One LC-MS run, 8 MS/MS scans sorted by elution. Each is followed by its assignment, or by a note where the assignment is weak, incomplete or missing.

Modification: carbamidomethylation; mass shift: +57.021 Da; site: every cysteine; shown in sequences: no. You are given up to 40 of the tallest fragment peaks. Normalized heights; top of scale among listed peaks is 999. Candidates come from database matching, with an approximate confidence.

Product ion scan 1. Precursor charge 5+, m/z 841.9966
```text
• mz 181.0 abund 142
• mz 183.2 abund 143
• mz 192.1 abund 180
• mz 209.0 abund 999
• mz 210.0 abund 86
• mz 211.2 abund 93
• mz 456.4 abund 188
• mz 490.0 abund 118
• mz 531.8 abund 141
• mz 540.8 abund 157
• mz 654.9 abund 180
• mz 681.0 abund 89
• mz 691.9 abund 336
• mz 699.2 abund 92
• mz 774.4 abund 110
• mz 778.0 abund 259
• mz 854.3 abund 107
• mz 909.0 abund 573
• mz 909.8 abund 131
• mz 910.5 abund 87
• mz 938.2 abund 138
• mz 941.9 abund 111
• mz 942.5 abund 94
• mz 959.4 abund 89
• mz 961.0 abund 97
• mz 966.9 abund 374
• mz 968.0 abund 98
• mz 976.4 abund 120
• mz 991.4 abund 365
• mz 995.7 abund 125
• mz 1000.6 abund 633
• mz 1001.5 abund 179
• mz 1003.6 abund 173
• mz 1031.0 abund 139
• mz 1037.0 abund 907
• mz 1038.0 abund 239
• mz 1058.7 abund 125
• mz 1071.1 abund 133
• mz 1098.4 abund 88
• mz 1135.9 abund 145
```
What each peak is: 181.0 (a2); 209.0 (b2); 654.9 (b13++); 691.9 (y11++); 909.0 (y24+++); 910.5 (b9); 966.9 (y26+++); 1037.0 (y28+++); 1098.4 (b11); 1135.9 (y19++ or b23-H2O++)
Call: AHPHTHGATSTPISSPGNDAHQSPTAEHPNQQQQQQQQK
Conf.: 90%
Competing matches: nothing close

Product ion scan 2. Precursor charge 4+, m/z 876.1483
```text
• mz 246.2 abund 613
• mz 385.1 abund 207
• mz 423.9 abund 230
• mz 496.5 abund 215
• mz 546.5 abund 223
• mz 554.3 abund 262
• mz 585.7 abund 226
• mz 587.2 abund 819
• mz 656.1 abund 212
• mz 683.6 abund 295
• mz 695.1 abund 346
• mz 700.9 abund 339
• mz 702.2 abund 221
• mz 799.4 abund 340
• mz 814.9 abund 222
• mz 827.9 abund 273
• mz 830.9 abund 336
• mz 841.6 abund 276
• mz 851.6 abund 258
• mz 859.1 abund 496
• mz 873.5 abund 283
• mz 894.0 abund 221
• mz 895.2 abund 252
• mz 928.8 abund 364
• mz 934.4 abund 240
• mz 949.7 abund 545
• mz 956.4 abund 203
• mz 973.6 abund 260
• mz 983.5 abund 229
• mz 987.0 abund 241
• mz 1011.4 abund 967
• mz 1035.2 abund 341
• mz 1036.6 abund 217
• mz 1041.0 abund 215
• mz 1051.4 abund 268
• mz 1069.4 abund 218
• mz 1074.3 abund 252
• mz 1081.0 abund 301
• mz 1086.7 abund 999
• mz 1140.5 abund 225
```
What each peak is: 246.2 (y2 or b3); 554.3 (b10++); 587.2 (y5); 702.2 (y6); 799.4 (y20+++); 859.1 (b15++); 873.5 (b8); 934.4 (b24+++); 987.0 (b17++); 1011.4 (y9); 1051.4 (b18++); 1140.5 (y19-H2O++)
Call: SSAHQQPHPHPQQQQQQQINYGDHDPEDAR
Conf.: 90%
Competing matches: nothing close

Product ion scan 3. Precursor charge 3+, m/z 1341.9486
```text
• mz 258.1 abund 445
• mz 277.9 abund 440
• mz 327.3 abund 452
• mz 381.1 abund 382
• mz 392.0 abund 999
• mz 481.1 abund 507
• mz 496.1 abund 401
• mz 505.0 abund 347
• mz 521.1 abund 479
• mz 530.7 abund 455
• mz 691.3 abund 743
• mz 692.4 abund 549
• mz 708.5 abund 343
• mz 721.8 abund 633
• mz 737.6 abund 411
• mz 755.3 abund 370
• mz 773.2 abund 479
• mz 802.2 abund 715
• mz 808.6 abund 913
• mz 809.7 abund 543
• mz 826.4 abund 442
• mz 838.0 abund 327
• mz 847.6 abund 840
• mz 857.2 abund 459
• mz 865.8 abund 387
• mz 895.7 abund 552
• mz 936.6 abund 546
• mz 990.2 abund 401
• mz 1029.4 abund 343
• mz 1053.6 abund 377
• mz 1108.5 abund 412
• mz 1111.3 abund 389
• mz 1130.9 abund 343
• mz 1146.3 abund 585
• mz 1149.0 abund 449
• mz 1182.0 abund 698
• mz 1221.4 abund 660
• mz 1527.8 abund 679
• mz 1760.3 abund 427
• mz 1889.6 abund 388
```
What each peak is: 277.9 (y2); 392.0 (y3); 505.0 (y4); 691.3 (y6); 1130.9 (y19++); 1760.3 (b30++)
Call: TASQQQQQQQQQHSQQQQQQQQQQNNSTADLNMK
Conf.: 60%
Competing matches: nothing close

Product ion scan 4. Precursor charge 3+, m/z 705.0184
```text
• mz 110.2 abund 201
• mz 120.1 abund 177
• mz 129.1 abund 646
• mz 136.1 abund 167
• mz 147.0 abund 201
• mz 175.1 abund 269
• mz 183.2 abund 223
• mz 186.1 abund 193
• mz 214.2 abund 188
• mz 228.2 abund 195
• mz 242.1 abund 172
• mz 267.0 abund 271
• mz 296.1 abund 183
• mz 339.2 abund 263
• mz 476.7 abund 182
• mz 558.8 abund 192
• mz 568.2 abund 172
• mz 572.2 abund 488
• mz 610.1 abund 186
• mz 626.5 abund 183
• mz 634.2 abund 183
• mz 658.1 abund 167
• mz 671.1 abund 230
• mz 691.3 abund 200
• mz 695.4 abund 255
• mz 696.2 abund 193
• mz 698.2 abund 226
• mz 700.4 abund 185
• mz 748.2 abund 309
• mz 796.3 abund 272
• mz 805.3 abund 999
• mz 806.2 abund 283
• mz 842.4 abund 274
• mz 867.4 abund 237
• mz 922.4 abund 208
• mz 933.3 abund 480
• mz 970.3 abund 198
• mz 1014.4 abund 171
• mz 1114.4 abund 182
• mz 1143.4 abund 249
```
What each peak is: 175.1 (y1); 214.2 (a2); 242.1 (b2); 296.1 (b3-NH3); 572.2 (y14++); 634.2 (y8); 658.1 (y16++); 691.3 (y9); 748.2 (y10); 805.3 (y11); 806.2 (y11 isotope); 842.4 (y21-H2O++); 933.3 (y12); 970.3 (b11); 1143.4 (y14)
Call: QIAVGGQGSATPLQGGGGGSGGGSR
Conf.: 90%
Competing matches: nothing close
Species: Drosophila melanogaster

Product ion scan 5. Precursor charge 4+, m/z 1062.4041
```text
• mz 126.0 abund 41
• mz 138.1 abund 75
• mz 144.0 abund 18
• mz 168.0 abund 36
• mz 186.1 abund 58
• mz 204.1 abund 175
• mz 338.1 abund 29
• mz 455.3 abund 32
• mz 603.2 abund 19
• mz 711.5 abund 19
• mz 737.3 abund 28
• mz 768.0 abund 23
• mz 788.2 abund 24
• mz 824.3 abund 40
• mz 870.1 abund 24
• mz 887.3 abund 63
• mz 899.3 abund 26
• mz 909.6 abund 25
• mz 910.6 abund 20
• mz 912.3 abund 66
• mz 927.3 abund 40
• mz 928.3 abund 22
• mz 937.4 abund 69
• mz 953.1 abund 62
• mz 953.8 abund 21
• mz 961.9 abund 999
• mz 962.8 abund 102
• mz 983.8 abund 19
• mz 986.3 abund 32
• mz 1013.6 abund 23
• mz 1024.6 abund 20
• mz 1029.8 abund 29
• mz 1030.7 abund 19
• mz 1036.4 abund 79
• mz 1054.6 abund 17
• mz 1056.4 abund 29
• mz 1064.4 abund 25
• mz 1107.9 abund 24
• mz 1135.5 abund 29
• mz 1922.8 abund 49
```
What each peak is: 338.1 (y2); 927.3 (b8); 928.3 (b8 isotope); 1024.6 (b9)
Call: DRHDGCSVPISNTLCYCDEFCDRDDSSDCCPDYR
Conf.: 60%
Competing matches: nothing close

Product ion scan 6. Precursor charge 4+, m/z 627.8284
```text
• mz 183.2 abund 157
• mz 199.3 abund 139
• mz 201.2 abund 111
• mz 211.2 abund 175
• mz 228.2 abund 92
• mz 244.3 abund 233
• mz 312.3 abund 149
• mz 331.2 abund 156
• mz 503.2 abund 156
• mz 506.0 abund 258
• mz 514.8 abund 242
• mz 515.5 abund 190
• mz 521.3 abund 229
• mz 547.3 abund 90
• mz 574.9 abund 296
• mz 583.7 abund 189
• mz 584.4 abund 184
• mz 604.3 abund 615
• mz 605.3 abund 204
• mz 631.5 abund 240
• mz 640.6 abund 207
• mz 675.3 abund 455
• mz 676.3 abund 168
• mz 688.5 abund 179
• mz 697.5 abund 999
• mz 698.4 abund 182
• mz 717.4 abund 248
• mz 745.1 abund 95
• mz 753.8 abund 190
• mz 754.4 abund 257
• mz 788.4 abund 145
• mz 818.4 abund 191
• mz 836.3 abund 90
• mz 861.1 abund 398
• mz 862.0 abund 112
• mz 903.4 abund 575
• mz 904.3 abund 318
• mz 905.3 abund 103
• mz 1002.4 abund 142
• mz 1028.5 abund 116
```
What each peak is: 244.3 (y2); 331.2 (y3); 547.3 (y5); 583.7 (b11++); 604.3 (y6); 605.3 (y6 isotope); 631.5 (b12-H2O++); 640.6 (b12++); 675.3 (y7); 676.3 (y7 isotope); 688.5 (b13-H2O++); 697.5 (b13++); 753.8 (b14++); 788.4 (y8); 818.4 (b7-H2O); 836.3 (b7); 861.1 (b16++); 903.4 (y9); 904.3 (y9 isotope); 1002.4 (y10)
Call: HAEKQEISVGSINLVDLAGSESPK
Conf.: 99%
Competing matches: nothing close
Species: Drosophila melanogaster

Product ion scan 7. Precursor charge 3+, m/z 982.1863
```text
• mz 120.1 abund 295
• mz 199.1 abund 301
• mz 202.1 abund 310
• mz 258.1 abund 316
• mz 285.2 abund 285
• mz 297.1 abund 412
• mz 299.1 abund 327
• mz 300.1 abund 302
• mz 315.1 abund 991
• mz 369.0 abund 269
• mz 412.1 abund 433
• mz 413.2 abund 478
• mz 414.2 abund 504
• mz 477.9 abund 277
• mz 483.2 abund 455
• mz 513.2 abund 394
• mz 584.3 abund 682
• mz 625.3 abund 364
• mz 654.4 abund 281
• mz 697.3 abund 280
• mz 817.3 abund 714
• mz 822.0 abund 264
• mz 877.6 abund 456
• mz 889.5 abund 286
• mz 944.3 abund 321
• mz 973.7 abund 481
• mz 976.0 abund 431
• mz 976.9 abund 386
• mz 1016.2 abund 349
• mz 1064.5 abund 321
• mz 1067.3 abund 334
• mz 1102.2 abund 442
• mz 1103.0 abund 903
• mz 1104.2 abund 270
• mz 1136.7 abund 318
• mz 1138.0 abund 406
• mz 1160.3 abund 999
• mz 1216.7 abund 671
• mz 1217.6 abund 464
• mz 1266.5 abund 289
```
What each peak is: 120.1 (F immonium); 202.1 (b2); 315.1 (b3); 414.2 (b4); 477.9 (y8++); 513.2 (b5); 654.4 (y6); 817.3 (y7); 877.6 (y22+++); 944.3 (y24+++); 1064.5 (b18++); 1067.3 (y17++); 1103.0 (y18++); 1160.3 (y19++); 1216.7 (y20++); 1266.5 (y21++)
Call: NSIVVIDATPFRQWYEAHYVLPLGR
Conf.: 90%
Competing matches: nothing close
Species: Drosophila melanogaster

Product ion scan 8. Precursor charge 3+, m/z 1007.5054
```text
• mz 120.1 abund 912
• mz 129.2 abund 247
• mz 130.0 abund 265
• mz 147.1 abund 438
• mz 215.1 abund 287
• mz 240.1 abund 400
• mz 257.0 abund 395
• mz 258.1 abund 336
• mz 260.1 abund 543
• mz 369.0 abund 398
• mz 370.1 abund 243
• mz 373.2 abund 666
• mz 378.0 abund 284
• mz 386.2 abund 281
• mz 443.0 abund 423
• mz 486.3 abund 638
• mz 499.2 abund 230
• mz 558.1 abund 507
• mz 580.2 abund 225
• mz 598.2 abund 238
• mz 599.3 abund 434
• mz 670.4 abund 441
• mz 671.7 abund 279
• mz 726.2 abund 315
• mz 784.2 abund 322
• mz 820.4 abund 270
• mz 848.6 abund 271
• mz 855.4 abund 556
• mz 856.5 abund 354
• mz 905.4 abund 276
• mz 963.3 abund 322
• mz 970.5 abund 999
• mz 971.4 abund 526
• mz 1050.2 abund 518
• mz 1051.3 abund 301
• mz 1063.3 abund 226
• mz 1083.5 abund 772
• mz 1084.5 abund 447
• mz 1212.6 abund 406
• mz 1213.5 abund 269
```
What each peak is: 120.1 (F immonium); 130.0 (y1-NH3); 147.1 (y1); 215.1 (a2); 260.1 (y2); 373.2 (y3); 486.3 (y4); 599.3 (y5); 670.4 (y6); 855.4 (y8); 856.5 (y8 isotope); 963.3 (b8); 970.5 (y9); 971.4 (y9 isotope); 1083.5 (y10 or b18++); 1212.6 (y11); 1213.5 (y11 isotope)
Call: ELPGCQDYVDDFIQQEIDGQALLLLK
Conf.: 90%
Competing matches: nothing close

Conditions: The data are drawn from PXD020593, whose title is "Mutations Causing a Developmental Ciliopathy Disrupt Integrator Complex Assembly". Species listed for the study: Drosophila melanogaster and Homo sapiens. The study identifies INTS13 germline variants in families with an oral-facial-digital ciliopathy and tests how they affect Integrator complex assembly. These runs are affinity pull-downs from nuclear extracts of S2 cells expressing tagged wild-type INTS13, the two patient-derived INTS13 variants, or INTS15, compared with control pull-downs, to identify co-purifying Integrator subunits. The digest was prepared with trypsin. Instrument of acquisition: Orbitrap Fusion. Fragment m/z values are accurate only to about 0.5.